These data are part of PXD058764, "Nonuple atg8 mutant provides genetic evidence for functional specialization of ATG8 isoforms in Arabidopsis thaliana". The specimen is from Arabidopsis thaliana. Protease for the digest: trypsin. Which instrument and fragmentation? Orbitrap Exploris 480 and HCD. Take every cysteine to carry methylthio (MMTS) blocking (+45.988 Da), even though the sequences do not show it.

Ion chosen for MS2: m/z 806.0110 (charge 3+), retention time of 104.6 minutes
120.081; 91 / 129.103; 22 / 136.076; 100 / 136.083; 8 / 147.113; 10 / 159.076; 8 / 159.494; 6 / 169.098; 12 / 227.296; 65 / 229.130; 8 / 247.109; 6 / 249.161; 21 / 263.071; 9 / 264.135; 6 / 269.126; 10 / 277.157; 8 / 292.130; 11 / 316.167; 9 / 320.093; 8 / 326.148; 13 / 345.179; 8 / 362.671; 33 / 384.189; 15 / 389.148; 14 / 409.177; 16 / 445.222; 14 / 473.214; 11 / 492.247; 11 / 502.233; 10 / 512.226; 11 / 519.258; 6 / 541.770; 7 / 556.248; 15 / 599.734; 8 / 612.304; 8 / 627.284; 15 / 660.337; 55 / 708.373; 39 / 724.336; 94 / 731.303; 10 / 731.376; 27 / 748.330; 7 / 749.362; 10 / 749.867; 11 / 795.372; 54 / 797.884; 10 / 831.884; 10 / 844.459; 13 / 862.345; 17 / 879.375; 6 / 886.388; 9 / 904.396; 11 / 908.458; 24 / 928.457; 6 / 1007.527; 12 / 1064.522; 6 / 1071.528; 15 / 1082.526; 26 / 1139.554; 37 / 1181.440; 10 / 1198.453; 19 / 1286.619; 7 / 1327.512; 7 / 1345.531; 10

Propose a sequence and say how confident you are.
QYNLDNMM[+15.9949]DGFYIAPAFM[+15.9949]DK [98%]

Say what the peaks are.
[(120.08, "imm(F)"), (129.10, "y1-H2O"), (136.08, "imm(Y)"), (147.11, "y1"), (169.10, "internal AP"), (249.16, "internal YI-CO"), (263.07, "internal M[+15.9949]D"), (264.14, "a2"), (277.16, "internal YI"), (292.13, "b2"), (316.17, "internal PAF"), (320.09, "internal M[+15.9949]DG"), (345.18, "y3-CH4SO"), (362.67, "y6^2"), (389.15, "b3-NH3"), (409.18, "y3"), (492.25, "y4-CH4SO"), (502.23, "b4-NH3"), (519.26, "b4"), (556.25, "y4"), (627.28, "y5"), (660.34, "y6-CH4SO"), (724.34, "y6"), (731.30, "b6-NH3"), (731.38, "y7-CH4SO"), (748.33, "b6"), (795.37, "y7"), (844.46, "y8-CH4SO"), (862.35, "b7-NH3"), (879.38, "b7"), (908.46, "y8"), (1007.53, "y9-CH4SO"), (1071.53, "y9"), (1181.44, "b10-NH3"), (1198.45, "b10"), (1327.51, "b11-H2O"), (1345.53, "b11")]

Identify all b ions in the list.
b2, b4, b6, b7, b10 and b11.

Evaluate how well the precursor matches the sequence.
We calculate m/z 806.0147, so the error is -4.5 ppm.